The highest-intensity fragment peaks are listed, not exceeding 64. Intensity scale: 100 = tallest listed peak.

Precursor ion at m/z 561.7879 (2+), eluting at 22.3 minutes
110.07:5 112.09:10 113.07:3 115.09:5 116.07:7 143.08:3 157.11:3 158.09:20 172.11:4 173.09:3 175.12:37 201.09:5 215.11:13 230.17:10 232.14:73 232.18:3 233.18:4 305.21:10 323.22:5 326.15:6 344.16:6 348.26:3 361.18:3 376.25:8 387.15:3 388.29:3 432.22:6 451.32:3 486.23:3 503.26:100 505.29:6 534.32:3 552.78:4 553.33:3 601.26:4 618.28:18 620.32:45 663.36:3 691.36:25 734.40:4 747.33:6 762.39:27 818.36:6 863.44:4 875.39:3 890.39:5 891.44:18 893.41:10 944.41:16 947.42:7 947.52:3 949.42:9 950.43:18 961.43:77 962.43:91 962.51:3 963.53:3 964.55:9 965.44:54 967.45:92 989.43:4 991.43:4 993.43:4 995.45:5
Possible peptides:
1. [TMTpro]-AEDAAEGR (near certain, 99%)
PTMs: a TMTpro tag on the N-terminus
Calculated monoisotopic mass: 1121.5638 Da
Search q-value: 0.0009
Ion assignments: 112.09 [immonium R-NH3]; 115.09 [AA-CO internal]; 143.08 [AA internal]; 157.11 [y1-H2O+]; 158.09 [y1-NH3+]; 173.09 [AE-CO internal]; 175.12 [y1+]; 201.09 [AE internal]; 215.11 [y2-NH3+]; 232.14 [y2+]; 305.21 [intact tag]; 344.16 [y3-NH3+]; 348.26 [a1+]; 361.18 [y3+]; 376.25 [b1+]; 387.15 [EDAA internal]; 432.22 [y4+]; 486.23 [y5-NH3+]; 503.26 [y5+]; 505.29 [b2+]; 552.78 [precursor-H2O++]; 601.26 [y6-NH3+]; 618.28 [y6+]; 620.32 [b3+]; 663.36 [a4+]; 691.36 [b4+]; 734.40 [a5+]; 747.33 [y7+]; 762.39 [b5+]; 863.44 [a6+]; 891.44 [b6+]

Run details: The material is from Homo sapiens. Digest: trypsin. Acquisition: HCD on Orbitrap Exploris 480.